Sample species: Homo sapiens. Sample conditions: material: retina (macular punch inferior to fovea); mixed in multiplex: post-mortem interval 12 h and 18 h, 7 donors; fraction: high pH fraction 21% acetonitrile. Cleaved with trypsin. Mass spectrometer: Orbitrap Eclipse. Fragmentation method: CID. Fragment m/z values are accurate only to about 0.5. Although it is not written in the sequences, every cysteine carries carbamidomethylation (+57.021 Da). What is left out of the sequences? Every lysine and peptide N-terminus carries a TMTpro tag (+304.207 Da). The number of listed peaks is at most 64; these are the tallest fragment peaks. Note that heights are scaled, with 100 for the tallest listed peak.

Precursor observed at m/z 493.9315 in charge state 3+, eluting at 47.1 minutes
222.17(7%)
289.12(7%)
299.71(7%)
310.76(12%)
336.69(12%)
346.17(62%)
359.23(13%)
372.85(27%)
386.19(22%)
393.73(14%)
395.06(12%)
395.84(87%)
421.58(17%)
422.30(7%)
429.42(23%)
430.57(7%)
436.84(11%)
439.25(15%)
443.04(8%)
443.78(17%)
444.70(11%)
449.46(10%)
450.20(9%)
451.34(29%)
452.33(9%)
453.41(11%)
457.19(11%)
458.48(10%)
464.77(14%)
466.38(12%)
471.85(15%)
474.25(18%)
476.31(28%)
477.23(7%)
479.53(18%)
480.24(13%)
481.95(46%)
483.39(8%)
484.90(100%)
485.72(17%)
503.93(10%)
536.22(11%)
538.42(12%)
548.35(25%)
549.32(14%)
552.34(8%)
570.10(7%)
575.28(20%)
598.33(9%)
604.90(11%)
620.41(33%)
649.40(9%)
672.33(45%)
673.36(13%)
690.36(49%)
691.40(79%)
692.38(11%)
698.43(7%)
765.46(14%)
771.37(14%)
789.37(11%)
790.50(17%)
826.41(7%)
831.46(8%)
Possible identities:
1. MIAAVDTDSPR - high, 99%
Modified residues: only the fixed ones
Theoretical neutral mass: 1478.7724 Da
Mass error: +0.2 ppm
Backbone bonds with an ion: 8 of 10
Measured neutral mass: 1478.773 Da
Order taken from the database: M1-I2, P10-R11
Ions assigned: 395.84 -> b5²⁺, 691.40 -> b4, 690.36 -> y6, 620.41 -> b3, 575.28 -> y5, 474.25 -> y4, 790.50 -> b5, 359.23 -> y3, 466.38 -> y9²⁺, 604.90 -> b9²⁺, 692.38 -> b4+i, 457.19 -> y4-NH3 or y9-H2O²⁺, 789.37 -> y7, 453.41 -> b6²⁺, 503.93 -> b7²⁺, 552.34 -> b8-H2O²⁺